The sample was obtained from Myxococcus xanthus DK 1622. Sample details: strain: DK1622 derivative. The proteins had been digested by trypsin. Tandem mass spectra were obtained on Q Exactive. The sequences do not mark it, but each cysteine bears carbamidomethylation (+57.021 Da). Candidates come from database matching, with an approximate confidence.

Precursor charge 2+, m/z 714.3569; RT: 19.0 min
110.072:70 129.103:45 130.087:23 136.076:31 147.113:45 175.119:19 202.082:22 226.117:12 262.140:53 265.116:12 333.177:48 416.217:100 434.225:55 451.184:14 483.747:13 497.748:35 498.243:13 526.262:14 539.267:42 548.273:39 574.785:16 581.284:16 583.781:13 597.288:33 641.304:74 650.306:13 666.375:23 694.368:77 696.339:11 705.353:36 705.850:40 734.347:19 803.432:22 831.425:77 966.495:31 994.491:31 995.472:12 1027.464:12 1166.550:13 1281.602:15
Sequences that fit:
1. RFNYLHYTADK, almost certain, 99%
Precursor mass error: -0.1 ppm; Share of listed intensity explained: 87%; Bonds covered: 7 of 10; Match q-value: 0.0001; From protein: Molybdopterin oxidoreductase, iron-sulfur binding subunit (MXAN_6079, Q1CZF9); Organism: Myxococcus xanthus; Measured neutral mass: 1426.699 Da; Order not fixed by the main ion series: R1-Y4
Interpreted peaks: 416.22: b6²⁺, 831.43: b6, 694.37: b5, 641.30: b10²⁺, 110.07: imm. H, 434.23: y4, 262.14: y2, 333.18: y3, 147.11: y1, 129.10: y1-H2O, 539.27: b8-H2O²⁺, 705.85: prec-NH3²⁺, 548.27: b8²⁺, 705.35: prec-H2O²⁺, 497.75: b7²⁺, 597.29: y5, 994.49: b7, 136.08: imm. Y, 966.50: a7, 130.09: y1-NH3, 666.38: a5, 803.43: a6, 734.35: y6, 574.79: b9-H2O²⁺, 581.28: b4, 1281.60: b10, 451.18: int. YTAD, 265.12: int. YT